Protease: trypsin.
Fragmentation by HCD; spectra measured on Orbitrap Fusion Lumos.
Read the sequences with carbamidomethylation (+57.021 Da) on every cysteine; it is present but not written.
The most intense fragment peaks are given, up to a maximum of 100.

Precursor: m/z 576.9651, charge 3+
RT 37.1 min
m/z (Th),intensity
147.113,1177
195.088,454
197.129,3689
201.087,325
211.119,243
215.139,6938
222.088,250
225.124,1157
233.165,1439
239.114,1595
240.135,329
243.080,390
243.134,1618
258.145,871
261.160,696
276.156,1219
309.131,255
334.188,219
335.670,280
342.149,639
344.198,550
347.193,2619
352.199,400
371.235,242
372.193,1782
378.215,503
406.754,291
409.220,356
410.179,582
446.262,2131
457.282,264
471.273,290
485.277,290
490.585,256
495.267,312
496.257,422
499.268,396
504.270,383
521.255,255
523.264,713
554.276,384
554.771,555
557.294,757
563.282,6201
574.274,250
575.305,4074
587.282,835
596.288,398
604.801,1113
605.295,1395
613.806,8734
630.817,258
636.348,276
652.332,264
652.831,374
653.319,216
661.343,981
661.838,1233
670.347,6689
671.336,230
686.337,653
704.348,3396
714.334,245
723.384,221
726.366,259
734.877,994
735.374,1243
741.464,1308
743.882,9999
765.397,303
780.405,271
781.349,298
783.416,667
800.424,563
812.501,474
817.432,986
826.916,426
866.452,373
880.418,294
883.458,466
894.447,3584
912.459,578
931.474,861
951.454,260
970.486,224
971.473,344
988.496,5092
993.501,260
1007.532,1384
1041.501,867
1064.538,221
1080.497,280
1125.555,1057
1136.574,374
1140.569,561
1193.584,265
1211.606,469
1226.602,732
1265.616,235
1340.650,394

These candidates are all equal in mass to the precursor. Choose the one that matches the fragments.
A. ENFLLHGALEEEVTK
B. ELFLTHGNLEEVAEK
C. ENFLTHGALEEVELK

Option B: ELFLTHGNLEEVAEK.

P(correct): 99%
Explained peaks: {"y1": 147.11, "HG internal": 195.09, "AE internal": 201.09, "TH-CO internal": 211.12, "a2": 215.14, "b2-H2O": 225.12, "LF-CO internal": 233.17, "TH internal": 239.11, "b2": 243.13, "y2-H2O": 258.15, "LF internal": 261.16, "y2": 276.16, "HGN internal": 309.13, "LTH-H2O internal": 334.19, "y3": 347.19, "LTH internal": 352.20, "b3-H2O": 372.19, "y7^2+": 409.22, "THGN internal": 410.18, "y4": 446.26, "b4-H2O": 485.28, "y13^3+": 496.26, "FLTH internal": 499.27, "b9-H2O^2+": 504.27, "y10-H2O^2+": 554.28, "y10-NH3^2+": 554.77, "y5-H2O": 557.29, "y10^2+": 563.28, "y5": 575.31, "y11-H2O^2+": 604.80, "y11-NH3^2+": 605.30, "y11^2+": 613.81, "y12-H2O^2+": 661.34, "y12-NH3^2+": 661.84, "y12^2+": 670.35, "y6-H2O": 686.34, "y6": 704.35, "b6-H2O": 723.38, "y13-H2O^2+": 734.88, "y13-NH3^2+": 735.37, "y13^2+": 743.88, "b7-H2O": 780.41, "y14^2+": 800.42, "y7": 817.43, "b8-H2O": 894.45, "b8": 912.46, "y8": 931.47, "y9-H2O": 970.49, "y9-NH3": 971.47, "y9": 988.50, "b9-H2O": 1007.53, "y10": 1125.56, "b10-H2O": 1136.57, "y11": 1226.60, "b11-H2O": 1265.62}